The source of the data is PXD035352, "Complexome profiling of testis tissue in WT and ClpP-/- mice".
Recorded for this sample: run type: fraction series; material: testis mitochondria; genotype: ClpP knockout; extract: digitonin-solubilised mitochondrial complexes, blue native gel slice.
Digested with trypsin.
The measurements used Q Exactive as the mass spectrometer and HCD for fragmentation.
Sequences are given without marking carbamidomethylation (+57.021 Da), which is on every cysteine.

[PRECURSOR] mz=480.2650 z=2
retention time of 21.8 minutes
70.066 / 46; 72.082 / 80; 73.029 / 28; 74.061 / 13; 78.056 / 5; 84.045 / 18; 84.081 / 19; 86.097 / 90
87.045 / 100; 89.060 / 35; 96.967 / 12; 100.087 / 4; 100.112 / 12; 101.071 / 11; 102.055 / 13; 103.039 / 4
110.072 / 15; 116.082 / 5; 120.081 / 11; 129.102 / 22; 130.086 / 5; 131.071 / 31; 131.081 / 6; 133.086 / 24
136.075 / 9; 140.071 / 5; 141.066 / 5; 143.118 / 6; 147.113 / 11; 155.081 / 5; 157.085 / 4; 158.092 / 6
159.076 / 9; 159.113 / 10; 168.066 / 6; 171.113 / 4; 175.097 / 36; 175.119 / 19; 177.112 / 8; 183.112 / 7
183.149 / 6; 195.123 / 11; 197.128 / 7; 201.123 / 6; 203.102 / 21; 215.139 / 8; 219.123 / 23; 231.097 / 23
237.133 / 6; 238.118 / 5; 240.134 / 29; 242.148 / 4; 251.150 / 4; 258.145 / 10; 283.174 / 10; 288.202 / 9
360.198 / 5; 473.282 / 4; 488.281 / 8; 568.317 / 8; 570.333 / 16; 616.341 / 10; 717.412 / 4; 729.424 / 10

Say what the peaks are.
y(1)	175.119
y(2)	288.202
y(4)	488.281
y(5)	616.341
y(6)	729.424
b(2)	231.097
y(1)-NH3	158.092
a(1)	74.061
a(2)	203.102
imm. E-H2O	84.045
imm. L/I	86.097
imm. Q	101.071
imm. E	102.055

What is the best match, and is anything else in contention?
TELQAELR, probability 0.90